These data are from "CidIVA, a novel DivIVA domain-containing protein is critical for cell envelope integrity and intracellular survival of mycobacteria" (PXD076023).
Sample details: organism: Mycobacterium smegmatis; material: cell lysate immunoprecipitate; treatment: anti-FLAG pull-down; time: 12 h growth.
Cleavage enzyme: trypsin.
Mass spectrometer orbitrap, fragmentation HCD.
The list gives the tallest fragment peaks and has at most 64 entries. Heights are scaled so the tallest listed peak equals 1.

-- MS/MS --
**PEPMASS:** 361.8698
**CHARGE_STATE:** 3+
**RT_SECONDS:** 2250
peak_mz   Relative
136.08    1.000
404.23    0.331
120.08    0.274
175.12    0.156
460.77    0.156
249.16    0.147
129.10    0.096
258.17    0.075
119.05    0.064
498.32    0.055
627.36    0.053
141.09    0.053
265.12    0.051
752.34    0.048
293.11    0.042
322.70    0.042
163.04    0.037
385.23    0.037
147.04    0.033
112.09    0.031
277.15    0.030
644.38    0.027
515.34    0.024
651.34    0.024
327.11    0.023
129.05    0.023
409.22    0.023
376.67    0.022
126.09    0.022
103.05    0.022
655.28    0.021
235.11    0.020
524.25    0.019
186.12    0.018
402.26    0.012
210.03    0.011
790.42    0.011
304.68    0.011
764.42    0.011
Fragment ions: 112.09 = imm(R-NH3) | 136.08 = imm(Y) | 175.12 = y1 | 249.16 = a2 | 258.17 = y4 2+ | 265.12 = internal YE-CO | 277.15 = b2 | 293.11 = internal YE | 322.70 = y5 2+ | 385.23 = y3-NH3 | 402.26 = y3 | 404.23 = y6 2+ | 460.77 = y7 2+ | 498.32 = y4-NH3 | 515.34 = y4 | 627.36 = y5-NH3 | 644.38 = y5 | 790.42 = y6-NH3
Leading candidate: YLYEIARR [99%]
PTMs: none | Molecular formula: C50H78N14O13 | Calculated monoisotopic mass: 1082.5873 Da | Precursor error: +0.3 ppm | Share of listed intensity explained: 72% | Precursor neutral mass: 1082.588 Da | Stretches of unproven order: A6-R7